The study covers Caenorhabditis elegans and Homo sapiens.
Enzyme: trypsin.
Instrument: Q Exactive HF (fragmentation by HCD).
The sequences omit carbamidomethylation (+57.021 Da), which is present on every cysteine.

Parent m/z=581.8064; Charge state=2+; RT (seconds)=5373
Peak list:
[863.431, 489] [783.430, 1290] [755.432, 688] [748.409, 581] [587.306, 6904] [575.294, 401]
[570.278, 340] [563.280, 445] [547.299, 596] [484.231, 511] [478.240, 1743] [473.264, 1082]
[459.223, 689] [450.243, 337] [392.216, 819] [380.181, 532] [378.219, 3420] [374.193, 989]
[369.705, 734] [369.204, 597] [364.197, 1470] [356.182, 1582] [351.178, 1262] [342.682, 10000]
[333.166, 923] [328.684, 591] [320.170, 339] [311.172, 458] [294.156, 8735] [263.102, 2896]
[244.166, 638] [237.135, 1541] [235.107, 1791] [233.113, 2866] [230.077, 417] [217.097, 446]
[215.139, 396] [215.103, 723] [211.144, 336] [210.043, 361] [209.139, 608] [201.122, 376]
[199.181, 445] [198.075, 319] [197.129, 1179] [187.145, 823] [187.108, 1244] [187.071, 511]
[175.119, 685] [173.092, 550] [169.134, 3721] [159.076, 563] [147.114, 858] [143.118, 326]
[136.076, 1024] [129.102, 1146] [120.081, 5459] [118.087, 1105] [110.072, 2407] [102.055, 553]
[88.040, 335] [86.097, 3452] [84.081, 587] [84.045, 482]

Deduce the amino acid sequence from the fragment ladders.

With a charge of 2+, the precursor at m/z 581.8064 amounts to 1161.598 Da as a neutral molecule.

y ladder, starting at 19.018 for water plus a proton, read from the C-terminus:
y1 118.087: +99.069 = V
y2 233.113: +115.026 = D
y3 380.181: +147.068 = F
Going from the last y ion to the whole peptide (MH+): 782.42 = a gap that this step does not resolve

b fragments, read from the N-terminus, starting with one proton (1.007):
b2 237.135: +236.128 = a mass that would fit H + V
b3 374.193: +137.058 = H
b4 473.264: +99.071 = V
b5 587.306: +114.042 = N
b7 783.430: +196.124 = a mass that would fit P + V
Last b -> MH+ - H2O (whole peptide): 361.16 = a gap that this step does not resolve

Combined: (236.128 Da)HVN(196.124 Da)FDV. These steps give only the mass of each gap.

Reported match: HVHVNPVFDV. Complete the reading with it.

The gap of 236.128 is HV, calculated 236.127.
The gap of 196.124 is PV, calculated 196.121.
Whole peptide: calculated 1161.593 Da, measured 1161.598.

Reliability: 99%
Ions assigned: {"imm D": 88.040, "imm H": 110.072, "y1": 118.087, "imm F": 120.081, "int(PV-CO)": 169.134, "int(PV)": 197.129, "a2": 209.139, "y2-H2O": 215.103, "y2": 233.113, "int(FD-CO)": 235.107, "b2": 237.135, "int(FD)": 263.102, "b5(2+)": 294.156, "int(VNP)": 311.172, "b6(2+)": 342.682, "int(HVN)": 351.178, "b3-H2O": 356.182, "b3": 374.193, "y3": 380.181, "b7(2+)": 392.216, "int(VHVN)": 450.243, "int(PVFD)": 459.223, "b4": 473.264, "b5-NH3": 570.278, "b5": 587.306, "a7": 755.432, "b7": 783.430}